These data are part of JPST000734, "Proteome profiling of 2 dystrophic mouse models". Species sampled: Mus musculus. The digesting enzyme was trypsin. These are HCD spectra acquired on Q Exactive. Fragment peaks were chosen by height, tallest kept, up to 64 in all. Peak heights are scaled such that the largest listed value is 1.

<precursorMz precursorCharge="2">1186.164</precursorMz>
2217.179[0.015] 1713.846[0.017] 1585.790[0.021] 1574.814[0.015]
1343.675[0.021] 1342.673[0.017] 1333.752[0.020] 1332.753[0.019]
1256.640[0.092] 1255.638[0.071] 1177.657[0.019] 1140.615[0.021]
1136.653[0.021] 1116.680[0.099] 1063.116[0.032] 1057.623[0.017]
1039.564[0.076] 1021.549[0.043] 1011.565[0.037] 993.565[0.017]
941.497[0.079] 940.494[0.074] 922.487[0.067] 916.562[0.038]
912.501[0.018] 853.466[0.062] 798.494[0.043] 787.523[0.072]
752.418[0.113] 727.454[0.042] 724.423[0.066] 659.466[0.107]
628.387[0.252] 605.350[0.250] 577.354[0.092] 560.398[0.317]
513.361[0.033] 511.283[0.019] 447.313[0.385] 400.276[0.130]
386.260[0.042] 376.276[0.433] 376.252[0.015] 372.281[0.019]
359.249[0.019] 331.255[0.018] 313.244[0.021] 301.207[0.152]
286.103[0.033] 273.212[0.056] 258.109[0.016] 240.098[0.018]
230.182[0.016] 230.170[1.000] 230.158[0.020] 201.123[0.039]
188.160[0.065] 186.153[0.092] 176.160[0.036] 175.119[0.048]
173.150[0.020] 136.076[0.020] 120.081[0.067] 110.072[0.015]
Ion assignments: 120.081: imm. F, 201.123: int(VT), 230.170: tag ion, 240.098: int(EQ-H2O), 258.109: int(EQ), 359.249: y1-NH3+, 376.276: y1+, 447.313: y2+, 560.398: y3+, 577.354: a2+, 605.350: b2+, 659.466: y4+, 724.423: a3+, 752.418: b3+, 787.523: y5+, 853.466: b4+, 912.501: a5+, 916.562: y6+, 922.487: b5-H2O+, 940.494: b5+, 941.497: b5+ M+1, 1011.565: a6+, 1021.549: b6-H2O+, 1039.564: b6+, 1116.680: y8+, 1140.615: b7+, 1177.657: parent-NH3++, 1255.638: b8+, 1256.640: b8+ M+1, 1332.753: y10+, 1333.752: y10+ M+1, 1342.673: b9+, 1343.675: b9+ M+1
Call: [+229.1629]-FK[+100.0160]FTSVTDSLEQVLAK[+229.1629], good, 90%
PTMs: a TMT 6/10/11-plex tag on the N-terminus, succinylation on K2 and a TMT 6/10/11-plex tag on K16
Formula: C103[13C]8H177N21[15N]2O33
Matched intensity: 74%
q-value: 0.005
Organism: Mus musculus